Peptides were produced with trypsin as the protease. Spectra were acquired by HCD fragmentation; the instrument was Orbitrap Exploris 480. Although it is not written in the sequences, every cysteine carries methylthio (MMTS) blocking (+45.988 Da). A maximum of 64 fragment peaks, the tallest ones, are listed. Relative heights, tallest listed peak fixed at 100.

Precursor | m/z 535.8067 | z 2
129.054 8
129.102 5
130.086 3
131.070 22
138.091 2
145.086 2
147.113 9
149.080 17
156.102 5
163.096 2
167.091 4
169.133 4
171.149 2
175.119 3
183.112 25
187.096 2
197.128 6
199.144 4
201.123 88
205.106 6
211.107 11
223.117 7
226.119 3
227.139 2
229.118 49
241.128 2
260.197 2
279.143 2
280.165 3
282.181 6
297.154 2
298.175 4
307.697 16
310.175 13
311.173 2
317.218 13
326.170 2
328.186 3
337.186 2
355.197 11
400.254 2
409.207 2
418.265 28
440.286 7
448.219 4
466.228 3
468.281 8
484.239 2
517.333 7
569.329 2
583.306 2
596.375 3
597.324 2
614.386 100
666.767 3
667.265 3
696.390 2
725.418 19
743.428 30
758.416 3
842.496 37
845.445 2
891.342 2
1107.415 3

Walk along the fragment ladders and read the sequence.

Converting the precursor at m/z 535.8067 (2+) to neutral mass gives 1069.599 Da.

y series | from C-terminus | start H2O + H+ (19.018):
y1 147.113: +128.095 = K
y2 260.197: +113.084 = L/I
y3 317.218: +57.021 = G
y4 418.265: +101.047 = T
y5 517.333: +99.068 = V
y6 614.386: +97.053 = P
y7 743.428: +129.042 = E
y8 842.496: +99.068 = V
The gap from the last y ion to the whole peptide (MH+) is 228.11, which corresponds to a gap that could be D + L/I, or E + V, or M + P

We read the b series from the N-terminus, starting from a proton (1.007):
b2 229.118: +228.111 = a gap that could be D + L/I, or E + V, or M + P
b3 328.186: +99.068 = V

So far the sequence reads [228.111]VEPVTGLK, with masses in place of the unread parts. L = Leu or Ile.

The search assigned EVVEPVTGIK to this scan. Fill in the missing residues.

EV weighs 228.111, for the gap of 228.111.
Peptide mass: 1069.602 Da (calculated).

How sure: 0.99
Peaks accounted for: 614.386 [y6] | 201.123 [a2] | 229.118 [b2] | 842.496 [y8] | 743.428 [y7] | 418.265 [y4] | 725.418 [y7-H2O] | 307.697 [y6++] | 317.218 [y3] | 310.175 [b3-H2O] | 355.197 [int PVTG] | 211.107 [b2-H2O] | 147.113 [y1] | 468.281 [int PVTGI] | 517.333 [y5] | 197.128 [int PV] | 129.102 [y1-H2O] | 169.133 [int PV-CO] | 298.175 [int PVT] | 199.144 [int VV] | 596.375 [y6-H2O] | 130.086 [y1-NH3] | 280.165 [int PVT-H2O] | 328.186 [b3] | 171.149 [int VV-CO] | 260.197 [y2] | 326.170 [int VEP] | 400.254 [y4-H2O]